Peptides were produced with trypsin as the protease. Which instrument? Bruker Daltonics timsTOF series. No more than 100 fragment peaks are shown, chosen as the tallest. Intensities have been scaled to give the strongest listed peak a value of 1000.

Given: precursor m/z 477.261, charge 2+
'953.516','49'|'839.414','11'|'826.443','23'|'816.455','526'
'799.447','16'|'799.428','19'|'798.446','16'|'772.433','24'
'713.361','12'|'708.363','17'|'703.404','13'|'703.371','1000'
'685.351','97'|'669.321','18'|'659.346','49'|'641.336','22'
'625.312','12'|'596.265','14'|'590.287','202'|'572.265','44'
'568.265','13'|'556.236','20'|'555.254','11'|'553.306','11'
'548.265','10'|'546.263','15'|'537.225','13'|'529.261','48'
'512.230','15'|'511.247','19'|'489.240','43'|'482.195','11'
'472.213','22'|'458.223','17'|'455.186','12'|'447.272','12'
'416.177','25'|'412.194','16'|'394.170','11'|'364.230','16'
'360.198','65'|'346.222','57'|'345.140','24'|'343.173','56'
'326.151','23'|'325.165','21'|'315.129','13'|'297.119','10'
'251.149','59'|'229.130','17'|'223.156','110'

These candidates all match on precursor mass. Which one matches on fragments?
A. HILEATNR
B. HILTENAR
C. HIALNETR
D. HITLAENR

Answer: B
Matched fragment ions of the b and y series: 5 for A, 8 for B, 3 for C and 4 for D.

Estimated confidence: high
Labelled peaks: y3 (360.198); y4 (489.240); y5 (590.287); y6 (703.371); y7 (816.455); b2 (251.149); b3 (364.230); b6 (708.363); y2-NH3 (229.130); y3-NH3 (343.173); y4-NH3 (472.213); y7-H2O (798.446); y7-NH3 (799.428); b3-H2O (346.222); b4-H2O (447.272); a2 (223.156); precursor (953.516); int ENA-H2O (297.119); int ENA (315.129); int TEN (345.140); int TENA (416.177); int LTEN (458.223); y7-H2O iso1 (799.447)